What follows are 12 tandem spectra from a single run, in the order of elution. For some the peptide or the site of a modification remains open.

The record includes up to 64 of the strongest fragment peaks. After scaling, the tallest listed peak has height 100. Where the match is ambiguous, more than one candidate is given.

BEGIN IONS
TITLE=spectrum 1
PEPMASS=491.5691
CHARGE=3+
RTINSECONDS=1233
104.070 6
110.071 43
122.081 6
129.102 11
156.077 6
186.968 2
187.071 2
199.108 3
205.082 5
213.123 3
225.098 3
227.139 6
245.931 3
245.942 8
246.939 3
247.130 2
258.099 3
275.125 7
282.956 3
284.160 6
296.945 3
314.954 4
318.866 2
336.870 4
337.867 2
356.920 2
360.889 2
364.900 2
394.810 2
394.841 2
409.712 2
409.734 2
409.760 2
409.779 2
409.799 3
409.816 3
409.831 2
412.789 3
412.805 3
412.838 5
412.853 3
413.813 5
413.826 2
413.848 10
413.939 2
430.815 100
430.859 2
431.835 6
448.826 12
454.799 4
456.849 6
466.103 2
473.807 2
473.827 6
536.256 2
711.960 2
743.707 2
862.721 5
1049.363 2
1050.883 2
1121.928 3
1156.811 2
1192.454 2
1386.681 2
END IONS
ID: unassigned

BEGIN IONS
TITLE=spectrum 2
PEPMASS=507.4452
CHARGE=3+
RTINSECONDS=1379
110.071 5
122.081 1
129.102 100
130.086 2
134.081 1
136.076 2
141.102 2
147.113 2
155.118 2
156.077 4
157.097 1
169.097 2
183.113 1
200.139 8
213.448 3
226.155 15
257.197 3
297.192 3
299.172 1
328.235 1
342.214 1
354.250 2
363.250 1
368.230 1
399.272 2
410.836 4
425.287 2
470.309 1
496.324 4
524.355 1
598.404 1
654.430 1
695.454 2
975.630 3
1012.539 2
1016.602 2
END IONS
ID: not identified

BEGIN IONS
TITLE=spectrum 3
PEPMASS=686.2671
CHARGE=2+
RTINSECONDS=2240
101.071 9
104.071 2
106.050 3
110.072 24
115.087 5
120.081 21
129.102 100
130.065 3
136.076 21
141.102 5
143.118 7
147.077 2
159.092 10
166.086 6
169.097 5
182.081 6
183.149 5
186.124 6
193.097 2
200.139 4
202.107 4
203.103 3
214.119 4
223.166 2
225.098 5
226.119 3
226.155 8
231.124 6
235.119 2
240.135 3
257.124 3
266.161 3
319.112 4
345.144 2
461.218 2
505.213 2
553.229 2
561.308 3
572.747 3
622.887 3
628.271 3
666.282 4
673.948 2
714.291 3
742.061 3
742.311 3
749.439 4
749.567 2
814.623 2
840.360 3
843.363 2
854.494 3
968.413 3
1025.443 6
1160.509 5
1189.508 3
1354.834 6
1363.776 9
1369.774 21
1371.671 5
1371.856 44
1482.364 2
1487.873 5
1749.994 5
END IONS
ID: not identified

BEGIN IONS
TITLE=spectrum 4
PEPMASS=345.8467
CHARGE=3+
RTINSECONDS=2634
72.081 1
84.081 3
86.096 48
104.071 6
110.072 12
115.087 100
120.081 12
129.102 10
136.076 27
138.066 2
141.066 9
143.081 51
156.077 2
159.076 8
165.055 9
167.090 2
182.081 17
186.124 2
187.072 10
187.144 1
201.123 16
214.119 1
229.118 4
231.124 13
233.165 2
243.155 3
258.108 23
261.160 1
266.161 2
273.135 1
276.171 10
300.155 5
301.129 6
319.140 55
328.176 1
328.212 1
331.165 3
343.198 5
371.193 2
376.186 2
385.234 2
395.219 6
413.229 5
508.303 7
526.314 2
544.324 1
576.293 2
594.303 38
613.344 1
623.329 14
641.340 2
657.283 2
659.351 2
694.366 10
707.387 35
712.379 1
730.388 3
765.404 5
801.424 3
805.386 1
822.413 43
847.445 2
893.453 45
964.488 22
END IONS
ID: AAADIFKHY
Probability correct: 0.90
Also possible: none found
Modifications: none | Elemental formula: C49H70N12O13 | Calculated mass: 1034.5185 Da | Residues whose order the peaks leave open: F6-K7
Fragment ions: a(2) = 115.087, y(2) = 319.140, b(2) = 143.081, imm(L/I) = 86.096, y(7) = 893.453, y(6) = 822.413, y(4) = 594.303, y(5) = 707.387, imm(Y) = 136.076, AAD internal = 258.108, y(8) = 964.488, y(1) = 182.081, DI-CO internal = 201.123, imm(H) = 110.072, imm(F) = 120.081, AD internal = 187.072, FK internal = 276.171, AD-CO internal = 159.076, y(2)-H2O = 301.129, FKH internal = 413.229, ADI internal = 300.155, DI internal = 229.118, imm(K-NH3) = 84.081, KH internal = 266.161, AADI internal = 371.193, IF-CO internal = 233.165, a(3) = 186.124, IFKH internal = 526.314, DIF internal = 376.186, y(4)-H2O = 576.293, b(3) = 214.119, y(6)-NH3 = 805.386, IF internal = 261.160

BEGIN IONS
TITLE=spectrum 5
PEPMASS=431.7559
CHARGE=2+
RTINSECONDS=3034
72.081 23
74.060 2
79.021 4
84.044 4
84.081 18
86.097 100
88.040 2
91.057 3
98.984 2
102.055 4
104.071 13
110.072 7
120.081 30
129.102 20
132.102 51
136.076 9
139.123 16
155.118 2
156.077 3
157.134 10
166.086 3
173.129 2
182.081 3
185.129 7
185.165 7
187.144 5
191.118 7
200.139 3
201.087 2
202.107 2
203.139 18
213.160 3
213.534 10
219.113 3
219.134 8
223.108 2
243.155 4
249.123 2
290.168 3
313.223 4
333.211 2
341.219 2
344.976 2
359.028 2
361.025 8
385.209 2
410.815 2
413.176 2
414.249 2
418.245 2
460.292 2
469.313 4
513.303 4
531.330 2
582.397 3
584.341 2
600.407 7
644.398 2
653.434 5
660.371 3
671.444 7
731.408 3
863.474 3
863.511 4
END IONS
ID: FAKLAEAL
Probability correct: 0.75
Also possible: something unlisted (prob. 0.25)
Fragment ions: imm(L/I) = 86.097, y(1) = 132.102, imm(F) = 120.081, imm(K-NH3) = 84.081, y(2) = 203.139, y(2)-H2O = 185.129, a(2) = 191.118, imm(E-H2O) = 84.044, imm(E) = 102.055, AKL internal = 313.223, b(2) = 219.113, b(6) = 660.371, AK internal = 200.139, b(7) = 731.408, y(6) = 644.398, y(4)-H2O = 385.209, AE internal = 201.087, b(4) = 460.292, b(5) = 531.330

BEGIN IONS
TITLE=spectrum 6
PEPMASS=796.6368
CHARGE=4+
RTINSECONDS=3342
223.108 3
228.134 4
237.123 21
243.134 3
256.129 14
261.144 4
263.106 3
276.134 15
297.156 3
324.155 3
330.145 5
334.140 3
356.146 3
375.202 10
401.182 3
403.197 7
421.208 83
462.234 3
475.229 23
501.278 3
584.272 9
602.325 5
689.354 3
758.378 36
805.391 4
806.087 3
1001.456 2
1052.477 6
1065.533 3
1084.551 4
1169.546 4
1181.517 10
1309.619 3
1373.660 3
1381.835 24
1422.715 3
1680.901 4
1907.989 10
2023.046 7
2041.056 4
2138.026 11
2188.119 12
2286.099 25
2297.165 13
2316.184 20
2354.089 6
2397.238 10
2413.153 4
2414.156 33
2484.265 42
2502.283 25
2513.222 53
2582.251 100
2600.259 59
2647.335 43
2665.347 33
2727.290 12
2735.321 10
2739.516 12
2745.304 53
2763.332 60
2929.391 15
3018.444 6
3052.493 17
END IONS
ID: no reliable match

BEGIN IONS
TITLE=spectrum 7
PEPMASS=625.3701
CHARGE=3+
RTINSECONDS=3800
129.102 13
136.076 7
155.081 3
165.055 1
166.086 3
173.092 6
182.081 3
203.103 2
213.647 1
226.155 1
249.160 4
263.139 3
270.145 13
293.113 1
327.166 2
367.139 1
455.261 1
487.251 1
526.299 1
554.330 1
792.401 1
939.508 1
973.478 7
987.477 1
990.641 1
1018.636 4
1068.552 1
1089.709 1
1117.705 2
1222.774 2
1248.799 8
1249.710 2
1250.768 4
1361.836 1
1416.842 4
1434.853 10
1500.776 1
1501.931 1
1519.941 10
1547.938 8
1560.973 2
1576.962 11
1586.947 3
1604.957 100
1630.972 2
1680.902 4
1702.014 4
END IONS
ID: SGVVQALRGRLLPSLGPPG
Probability correct: 0.90
Also possible: none found
Modifications: none | Elemental formula: C83H144N26O23 | Calculated mass: 1873.0898 Da | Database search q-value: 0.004 | Taxon: Homo sapiens | Residues whose order the peaks leave open: S1-V3, V4-L12, P13-S14, P18-G19
Fragment ions: b(16) = 1604.957, y(3) = 270.145, a(16) = 1576.962, b(14) = 1434.853, a(15) = 1519.941, b(15) = 1547.938, y(2) = 173.092, b(12) = 1250.768, b(14)-H2O = 1416.842, b(17) = 1702.014, b(16)-H2O = 1586.947, y(2)-H2O = 155.081, y(4) = 327.166, y(16) = 1630.972, a(12) = 1222.774

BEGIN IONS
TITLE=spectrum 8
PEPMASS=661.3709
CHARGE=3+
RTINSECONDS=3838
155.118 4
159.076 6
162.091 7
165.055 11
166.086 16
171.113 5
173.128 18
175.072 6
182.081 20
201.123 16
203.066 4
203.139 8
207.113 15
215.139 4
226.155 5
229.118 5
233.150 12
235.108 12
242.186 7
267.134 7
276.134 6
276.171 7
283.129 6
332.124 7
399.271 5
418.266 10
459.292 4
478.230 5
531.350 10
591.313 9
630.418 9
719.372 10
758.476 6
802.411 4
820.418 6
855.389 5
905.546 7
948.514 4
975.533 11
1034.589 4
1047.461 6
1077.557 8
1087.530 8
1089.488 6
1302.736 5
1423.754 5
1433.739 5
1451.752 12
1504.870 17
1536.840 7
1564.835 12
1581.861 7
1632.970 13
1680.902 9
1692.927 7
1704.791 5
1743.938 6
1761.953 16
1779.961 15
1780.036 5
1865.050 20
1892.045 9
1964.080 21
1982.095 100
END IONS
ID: unidentified

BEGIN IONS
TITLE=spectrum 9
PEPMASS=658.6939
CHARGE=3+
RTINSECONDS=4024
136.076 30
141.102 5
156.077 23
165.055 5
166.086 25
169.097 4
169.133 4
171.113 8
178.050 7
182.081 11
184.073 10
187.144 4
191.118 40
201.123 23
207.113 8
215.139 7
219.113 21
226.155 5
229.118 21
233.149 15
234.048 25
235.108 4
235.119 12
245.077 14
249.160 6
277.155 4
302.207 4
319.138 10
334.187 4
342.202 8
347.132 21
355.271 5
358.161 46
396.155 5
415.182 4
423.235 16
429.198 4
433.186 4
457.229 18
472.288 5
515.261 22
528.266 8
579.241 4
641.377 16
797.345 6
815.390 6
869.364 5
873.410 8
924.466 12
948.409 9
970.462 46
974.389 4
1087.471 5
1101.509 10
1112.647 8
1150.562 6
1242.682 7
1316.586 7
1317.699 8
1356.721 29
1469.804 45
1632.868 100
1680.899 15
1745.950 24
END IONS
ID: DLIYLNGESLVREPLSR
Probability correct: 0.80
Also possible: something unlisted (prob. 0.20)
Fragment ions: y(14) = 1632.868, y(13) = 1469.804, imm(Y) = 136.076, y(12) = 1356.721, y(15) = 1745.950, a(2) = 201.123, b(2) = 229.118, b(3) = 342.202, y(11) = 1242.682, y(4) = 472.288

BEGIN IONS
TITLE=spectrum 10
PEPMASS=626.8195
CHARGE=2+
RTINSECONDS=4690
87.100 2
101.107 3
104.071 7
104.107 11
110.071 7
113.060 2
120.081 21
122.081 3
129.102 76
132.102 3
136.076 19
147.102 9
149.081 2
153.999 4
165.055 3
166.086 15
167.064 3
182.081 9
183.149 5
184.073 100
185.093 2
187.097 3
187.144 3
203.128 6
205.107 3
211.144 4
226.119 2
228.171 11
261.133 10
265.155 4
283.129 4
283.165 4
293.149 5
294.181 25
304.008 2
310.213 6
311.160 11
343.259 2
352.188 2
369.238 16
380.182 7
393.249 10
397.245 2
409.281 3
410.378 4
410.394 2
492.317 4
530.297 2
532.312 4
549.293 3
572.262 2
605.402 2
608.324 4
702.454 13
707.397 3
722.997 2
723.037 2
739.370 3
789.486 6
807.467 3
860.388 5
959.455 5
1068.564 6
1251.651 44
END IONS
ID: no reliable match

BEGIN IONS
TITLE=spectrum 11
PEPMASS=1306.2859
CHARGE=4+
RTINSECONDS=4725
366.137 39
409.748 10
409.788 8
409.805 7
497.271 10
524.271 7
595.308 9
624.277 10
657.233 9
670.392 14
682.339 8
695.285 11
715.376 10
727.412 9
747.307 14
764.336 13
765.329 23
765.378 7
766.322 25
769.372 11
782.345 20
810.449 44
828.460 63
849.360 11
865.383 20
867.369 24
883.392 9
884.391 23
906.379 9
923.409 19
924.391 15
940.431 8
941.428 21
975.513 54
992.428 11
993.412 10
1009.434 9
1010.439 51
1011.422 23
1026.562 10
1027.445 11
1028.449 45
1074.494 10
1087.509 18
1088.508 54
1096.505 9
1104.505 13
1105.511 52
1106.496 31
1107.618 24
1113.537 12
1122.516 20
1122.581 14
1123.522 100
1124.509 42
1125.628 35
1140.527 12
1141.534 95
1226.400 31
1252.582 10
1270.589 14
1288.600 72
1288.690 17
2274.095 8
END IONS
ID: unknown

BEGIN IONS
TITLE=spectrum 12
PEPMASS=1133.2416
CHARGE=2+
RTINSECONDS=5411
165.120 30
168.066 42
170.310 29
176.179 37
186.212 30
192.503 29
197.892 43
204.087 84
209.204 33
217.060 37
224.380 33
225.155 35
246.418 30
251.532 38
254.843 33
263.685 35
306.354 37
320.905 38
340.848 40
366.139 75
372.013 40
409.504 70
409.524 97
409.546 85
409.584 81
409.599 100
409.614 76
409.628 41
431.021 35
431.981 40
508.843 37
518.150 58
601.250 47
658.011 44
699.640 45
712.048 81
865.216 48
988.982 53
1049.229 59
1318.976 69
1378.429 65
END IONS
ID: no peptide assigned

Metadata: Species in the dataset: Homo sapiens and Human immunodeficiency virus 1. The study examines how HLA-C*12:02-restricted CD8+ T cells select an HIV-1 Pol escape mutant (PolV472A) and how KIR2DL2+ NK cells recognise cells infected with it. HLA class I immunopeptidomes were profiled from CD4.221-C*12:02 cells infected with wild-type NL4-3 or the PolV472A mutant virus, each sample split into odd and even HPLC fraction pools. Sample details: strain: CD4.221-C*12:02; material: B lymphoblastoid cells; treatment: HIV-1 NL4-3 PolV472A infection; genotype: virus Pol V472A mutant; time: 3 days post infection; extract: HLA class I peptides (W6/32 immunoprecipitation); fraction: even fraction pool. The peptides were not produced by a protease digestion step. Spectra were acquired on Q Exactive HF.